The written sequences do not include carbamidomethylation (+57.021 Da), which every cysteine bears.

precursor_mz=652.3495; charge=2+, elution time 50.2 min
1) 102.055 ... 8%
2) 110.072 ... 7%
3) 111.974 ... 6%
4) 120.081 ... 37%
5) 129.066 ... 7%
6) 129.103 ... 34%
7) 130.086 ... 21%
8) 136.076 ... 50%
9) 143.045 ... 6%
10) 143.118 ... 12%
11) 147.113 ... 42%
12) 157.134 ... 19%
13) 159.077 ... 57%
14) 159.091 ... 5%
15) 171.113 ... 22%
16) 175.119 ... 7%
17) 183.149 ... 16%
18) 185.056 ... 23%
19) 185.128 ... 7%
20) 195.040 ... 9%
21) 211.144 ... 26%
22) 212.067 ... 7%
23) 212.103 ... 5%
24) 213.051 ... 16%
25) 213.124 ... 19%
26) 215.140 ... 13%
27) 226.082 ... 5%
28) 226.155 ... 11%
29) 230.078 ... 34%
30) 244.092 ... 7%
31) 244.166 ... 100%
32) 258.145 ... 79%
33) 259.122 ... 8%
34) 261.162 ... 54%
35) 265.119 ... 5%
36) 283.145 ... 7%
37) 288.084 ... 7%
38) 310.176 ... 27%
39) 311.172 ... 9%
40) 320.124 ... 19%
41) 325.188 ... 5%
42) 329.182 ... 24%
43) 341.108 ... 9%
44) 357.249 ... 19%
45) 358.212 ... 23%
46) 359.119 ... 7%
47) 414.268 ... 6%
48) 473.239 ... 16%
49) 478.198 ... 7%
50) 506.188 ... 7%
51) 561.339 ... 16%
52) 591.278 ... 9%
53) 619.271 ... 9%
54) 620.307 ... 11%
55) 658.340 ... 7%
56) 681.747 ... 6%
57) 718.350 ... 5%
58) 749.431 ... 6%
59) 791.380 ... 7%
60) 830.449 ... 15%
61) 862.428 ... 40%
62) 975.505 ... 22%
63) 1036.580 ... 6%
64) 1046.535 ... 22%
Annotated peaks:
mz,ion
120.081,Imm-F
129.103,y1-H2O
130.086,y1-NH3
143.118,int. AV-CO
147.113,y1
157.134,int. AL-CO
159.077,b2
171.113,int. AV
183.149,int. LP-CO
185.128,int. AL
211.144,int. LP
226.155,y2-H2O
244.166,y2
258.145,b3
261.162,int. FL
288.084,int. DDG
311.172,b4-H2O
320.124,int. DGF
329.182,b4
357.249,y3
358.212,int. FLP
561.339,y5
791.380,y7
862.428,y8
975.505,y9
1046.535,y10
Proposed peptides:
  SAVALADDGFLPK | near certain, 99%
Modifications: none
Calculated monoisotopic mass: 1302.6820 Da
Error: +1.9 ppm
Share of listed intensity explained: 64%
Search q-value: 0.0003
Source protein: Arginine/agmatine antiporter (TPE_1542, S5ZN68)
Location: 296-308
Apparently also in the isolation window: DNENPLFYYK, charge 2, m/z 651.81; its peaks: b2 230.078, y2 310.176, b3 359.119, y3 473.239, y4 620.307, y6 830.449

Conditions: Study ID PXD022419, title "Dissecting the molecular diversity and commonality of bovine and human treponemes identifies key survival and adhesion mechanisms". Recorded for this sample: organism: Treponema pedis; material: cell pellet. Peptides were generated by digestion with trypsin. Data acquired on Q Exactive.